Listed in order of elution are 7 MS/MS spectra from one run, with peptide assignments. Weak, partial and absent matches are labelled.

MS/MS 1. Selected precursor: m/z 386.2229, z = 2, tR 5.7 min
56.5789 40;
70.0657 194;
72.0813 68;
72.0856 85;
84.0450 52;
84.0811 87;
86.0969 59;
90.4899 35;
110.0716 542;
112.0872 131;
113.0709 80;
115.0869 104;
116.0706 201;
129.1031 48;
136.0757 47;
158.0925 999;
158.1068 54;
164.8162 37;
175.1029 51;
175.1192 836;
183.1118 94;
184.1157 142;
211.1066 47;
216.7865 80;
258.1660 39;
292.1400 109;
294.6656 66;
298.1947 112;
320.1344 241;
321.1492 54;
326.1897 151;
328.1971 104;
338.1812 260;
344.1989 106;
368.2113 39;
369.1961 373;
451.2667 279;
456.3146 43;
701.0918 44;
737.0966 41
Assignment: unassigned
Neutral mass: 770.431 Da

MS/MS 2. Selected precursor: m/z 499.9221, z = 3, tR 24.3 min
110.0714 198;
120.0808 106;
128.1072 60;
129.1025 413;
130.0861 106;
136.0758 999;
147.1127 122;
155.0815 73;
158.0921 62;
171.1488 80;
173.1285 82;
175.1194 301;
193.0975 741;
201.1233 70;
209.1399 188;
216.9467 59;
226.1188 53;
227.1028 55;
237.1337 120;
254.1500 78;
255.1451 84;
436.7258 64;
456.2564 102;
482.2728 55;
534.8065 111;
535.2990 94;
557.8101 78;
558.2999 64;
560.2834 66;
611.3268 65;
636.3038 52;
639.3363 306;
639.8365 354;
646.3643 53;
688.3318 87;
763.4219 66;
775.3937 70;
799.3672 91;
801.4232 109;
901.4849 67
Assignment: no peptide assigned
Neutral mass: 1496.744 Da

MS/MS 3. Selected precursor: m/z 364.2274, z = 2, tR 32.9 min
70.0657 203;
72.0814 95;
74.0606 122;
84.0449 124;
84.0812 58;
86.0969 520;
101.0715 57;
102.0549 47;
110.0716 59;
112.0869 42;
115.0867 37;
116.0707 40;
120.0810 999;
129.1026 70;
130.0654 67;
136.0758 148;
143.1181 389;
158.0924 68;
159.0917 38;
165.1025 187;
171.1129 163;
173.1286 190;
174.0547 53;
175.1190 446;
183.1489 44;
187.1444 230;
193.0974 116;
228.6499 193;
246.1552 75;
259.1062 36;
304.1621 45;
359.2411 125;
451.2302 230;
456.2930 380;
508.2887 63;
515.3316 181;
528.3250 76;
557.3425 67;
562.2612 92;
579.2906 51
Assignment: GLTPLAR (0.85)
Backbone bonds with an ion: 5 of 6
Neutral mass: 726.440 Da
Peak assignments: 86.10 (imm L/I); 175.12 (y1); 143.12 (a2); 456.29 (y4); 70.07 (imm P); 228.65 (y4^2); 171.11 (b2); 359.24 (y3); 74.06 (imm T); 246.16 (y2); 158.09 (y1-17); 557.34 (y5); 112.09 (imm R-17)

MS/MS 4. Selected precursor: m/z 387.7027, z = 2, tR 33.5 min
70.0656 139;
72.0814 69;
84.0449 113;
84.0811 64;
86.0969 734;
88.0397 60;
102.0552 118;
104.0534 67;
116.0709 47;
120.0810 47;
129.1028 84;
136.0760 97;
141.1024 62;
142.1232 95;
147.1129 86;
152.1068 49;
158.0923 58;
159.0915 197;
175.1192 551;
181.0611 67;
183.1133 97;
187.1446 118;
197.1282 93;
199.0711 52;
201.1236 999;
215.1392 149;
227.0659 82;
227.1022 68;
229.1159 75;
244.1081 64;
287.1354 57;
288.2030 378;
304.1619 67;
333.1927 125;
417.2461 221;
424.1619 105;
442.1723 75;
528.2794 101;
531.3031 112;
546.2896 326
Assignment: none found
Neutral mass: 773.391 Da

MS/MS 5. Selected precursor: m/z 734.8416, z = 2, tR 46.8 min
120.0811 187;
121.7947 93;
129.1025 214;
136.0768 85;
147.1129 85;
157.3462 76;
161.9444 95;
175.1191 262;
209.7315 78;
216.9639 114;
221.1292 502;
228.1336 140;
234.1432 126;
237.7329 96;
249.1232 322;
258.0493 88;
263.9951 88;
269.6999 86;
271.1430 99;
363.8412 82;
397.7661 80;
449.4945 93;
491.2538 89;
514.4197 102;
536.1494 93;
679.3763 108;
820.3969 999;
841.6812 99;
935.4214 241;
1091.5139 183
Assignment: TFEGVDPQTTSMR (0.90)
Backbone bonds with an ion: 5 of 12
Neutral mass: 1467.669 Da
Peak assignments: 820.40 (y7); 221.13 (a2); 249.12 (b2); 175.12 (y1); 935.42 (y8); 120.08 (imm F); 1091.51 (y10)

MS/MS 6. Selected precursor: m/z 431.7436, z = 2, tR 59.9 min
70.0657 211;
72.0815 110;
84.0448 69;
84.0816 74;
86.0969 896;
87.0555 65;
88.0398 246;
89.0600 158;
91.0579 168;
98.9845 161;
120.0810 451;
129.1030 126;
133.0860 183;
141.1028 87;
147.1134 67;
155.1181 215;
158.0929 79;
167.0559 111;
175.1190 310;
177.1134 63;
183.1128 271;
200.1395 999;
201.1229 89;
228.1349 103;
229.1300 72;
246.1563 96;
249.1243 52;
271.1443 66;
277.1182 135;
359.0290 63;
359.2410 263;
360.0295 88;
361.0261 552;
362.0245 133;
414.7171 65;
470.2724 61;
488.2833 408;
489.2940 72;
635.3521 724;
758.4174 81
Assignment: NLFELAR (0.90)
Backbone bonds with an ion: 5 of 6
Neutral mass: 861.473 Da
Peak assignments: 200.14 (a2); 86.10 (imm L/I); 635.35 (y5); 120.08 (imm F); 488.28 (y4); 175.12 (y1); 359.24 (y3); 277.12 (int. FE); 228.13 (b2); 246.16 (y2); 158.09 (y1-17); 229.13 (y2-17); 84.04 (imm E-18); 87.06 (a1); 470.27 (y4-18); 249.12 (int. FE-28)

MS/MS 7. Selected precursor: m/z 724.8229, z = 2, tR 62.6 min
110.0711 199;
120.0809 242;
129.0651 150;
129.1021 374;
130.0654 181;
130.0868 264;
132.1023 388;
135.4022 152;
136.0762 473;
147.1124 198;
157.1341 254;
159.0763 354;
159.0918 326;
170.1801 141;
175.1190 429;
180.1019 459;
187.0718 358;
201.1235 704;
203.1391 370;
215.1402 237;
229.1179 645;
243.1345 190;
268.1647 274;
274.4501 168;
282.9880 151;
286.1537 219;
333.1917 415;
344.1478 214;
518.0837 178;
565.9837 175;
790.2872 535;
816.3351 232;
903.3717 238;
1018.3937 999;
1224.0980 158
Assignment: SDNKDDDIDIDAI (0.90)
Backbone bonds with an ion: 5 of 12
Neutral mass: 1447.631 Da
Peak assignments: 1018.39 (b9); 790.29 (b7); 132.10 (y1); 203.14 (y2); 903.37 (b8); 344.15 (int. DDI)

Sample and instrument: Origin (species): Homo sapiens. Digest: trypsin. Tandem mass spectra were obtained on Q Exactive HF by means of HCD fragmentation.